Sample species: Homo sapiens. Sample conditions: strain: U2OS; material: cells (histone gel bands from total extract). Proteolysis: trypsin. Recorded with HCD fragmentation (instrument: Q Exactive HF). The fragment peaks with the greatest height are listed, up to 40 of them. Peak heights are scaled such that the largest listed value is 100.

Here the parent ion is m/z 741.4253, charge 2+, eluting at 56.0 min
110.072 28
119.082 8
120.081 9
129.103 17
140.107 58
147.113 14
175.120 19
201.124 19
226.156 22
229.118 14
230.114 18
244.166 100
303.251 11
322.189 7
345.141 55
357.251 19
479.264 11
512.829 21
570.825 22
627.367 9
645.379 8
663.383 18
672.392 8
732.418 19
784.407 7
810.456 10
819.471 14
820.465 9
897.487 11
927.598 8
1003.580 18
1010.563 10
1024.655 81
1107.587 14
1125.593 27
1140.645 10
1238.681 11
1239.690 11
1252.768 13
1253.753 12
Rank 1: EVLHK(+56.03)FTVDLPK (prob. 0.90)
Formula: C70H112N16O19
Error: +4.8 ppm
Backbone bonds with an ion: 9 of 11
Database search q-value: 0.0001
Protein: Eukaryotic peptide chain release factor subunit 1 (ETF1, P62495)
Location: 167-178
Peak labels: 147.113 -> y_1+; 244.166 -> y_2+; 357.251 -> y_3+; 672.392 -> y_6+; 819.471 -> y_7+; 1003.580 -> y_8+; 1140.645 -> y_9+; 570.825 -> y_9++; 627.367 -> y_10++; 229.118 -> b_2+; 479.264 -> b_4+; 663.383 -> b_5+; 810.456 -> b_6+; 1010.563 -> b_8+; 1125.593 -> b_9+; 1238.681 -> b_10+; 129.103 -> y_1-H2O+; 226.156 -> y_2-H2O+; 645.379 -> b_5-H2O+; 1107.587 -> b_9-H2O+; 201.124 -> a_2+; 732.418 -> precursor-H2O++; 322.189 -> internal HK(+56.03); 110.072 -> immonium H; 120.081 -> immonium F; 1239.690 -> b_10+ iso1